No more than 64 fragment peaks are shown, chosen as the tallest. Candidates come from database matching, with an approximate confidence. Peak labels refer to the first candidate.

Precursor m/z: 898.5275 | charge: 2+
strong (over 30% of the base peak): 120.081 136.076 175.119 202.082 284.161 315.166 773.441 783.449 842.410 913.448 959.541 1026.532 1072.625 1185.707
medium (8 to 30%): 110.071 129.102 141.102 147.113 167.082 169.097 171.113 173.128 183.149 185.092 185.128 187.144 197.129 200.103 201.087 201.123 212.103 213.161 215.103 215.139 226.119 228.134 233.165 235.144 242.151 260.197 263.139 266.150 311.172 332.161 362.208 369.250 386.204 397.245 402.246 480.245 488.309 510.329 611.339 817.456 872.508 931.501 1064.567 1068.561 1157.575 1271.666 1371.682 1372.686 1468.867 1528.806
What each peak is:
ion	m/z
y1 +K	147.113
y2 +I	260.197
y4 +VE	488.309
y7 +GDI	773.441
y8 +V	872.508
y9 +S	959.541
y10 +L	1072.625
y11 +I	1185.707
y14 +PSV	1468.867
b2 +VD	215.103
b6	611.339
y1-H2O	129.102
Leading candidate: VDIPSVILSVGDIVEIK
Posterior probability: 99%
PTMs: none
Precursor mass error: +3.4 ppm
Share of listed intensity explained: 21%
Bond coverage: 10 of 16
Residues the ladder does not order: V1-D2, P4-V6, G11-I13, V14-E15

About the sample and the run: Proteins were proteolysed with trypsin. Setup: Orbitrap Exploris 480, HCD.